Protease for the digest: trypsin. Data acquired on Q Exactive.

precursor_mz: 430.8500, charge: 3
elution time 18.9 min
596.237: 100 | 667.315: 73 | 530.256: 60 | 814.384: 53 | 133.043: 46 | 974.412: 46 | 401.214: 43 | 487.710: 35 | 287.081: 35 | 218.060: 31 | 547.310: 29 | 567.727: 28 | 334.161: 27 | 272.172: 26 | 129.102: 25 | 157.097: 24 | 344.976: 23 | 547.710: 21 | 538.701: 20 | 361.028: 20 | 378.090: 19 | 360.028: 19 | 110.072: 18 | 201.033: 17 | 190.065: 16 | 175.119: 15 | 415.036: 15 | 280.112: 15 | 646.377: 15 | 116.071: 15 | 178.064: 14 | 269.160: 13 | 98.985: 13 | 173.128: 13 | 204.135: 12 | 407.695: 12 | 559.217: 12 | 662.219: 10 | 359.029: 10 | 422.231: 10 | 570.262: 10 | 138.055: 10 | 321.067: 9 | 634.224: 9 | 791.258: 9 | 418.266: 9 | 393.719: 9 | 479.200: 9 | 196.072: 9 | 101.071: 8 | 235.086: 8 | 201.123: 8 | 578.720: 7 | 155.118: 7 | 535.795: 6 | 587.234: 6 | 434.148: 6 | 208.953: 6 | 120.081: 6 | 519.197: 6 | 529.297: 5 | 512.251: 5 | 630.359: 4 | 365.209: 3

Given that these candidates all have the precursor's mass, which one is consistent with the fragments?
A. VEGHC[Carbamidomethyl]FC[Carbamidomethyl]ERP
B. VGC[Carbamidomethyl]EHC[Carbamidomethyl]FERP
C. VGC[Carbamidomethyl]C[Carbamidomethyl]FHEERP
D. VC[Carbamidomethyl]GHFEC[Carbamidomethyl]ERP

The answer is C.

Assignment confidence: 99%
Fragment assignments: y9++ = 596.237, y5 = 667.315, y4 = 530.256, y6 = 814.384, imm C(cam) = 133.043, y7 = 974.412, y3 = 401.214, y7++ = 487.710, int(GC[Carbamidomethyl]) = 218.060, y8++ = 567.727, y5++ = 334.161, y2 = 272.172, a2 = 129.102, b2 = 157.097, int(GC[Carbamidomethyl]C[Carbamidomethyl]) = 378.090, imm H = 110.072, int(GC[Carbamidomethyl]-CO) = 190.065, y1 = 116.071, y6++ = 407.695, y8-NH3++ = 559.217, int(C[Carbamidomethyl]C[Carbamidomethyl]) = 321.067, y7-NH3++ = 479.200, y9-H2O++ = 587.234, imm F = 120.081, y4-H2O = 512.251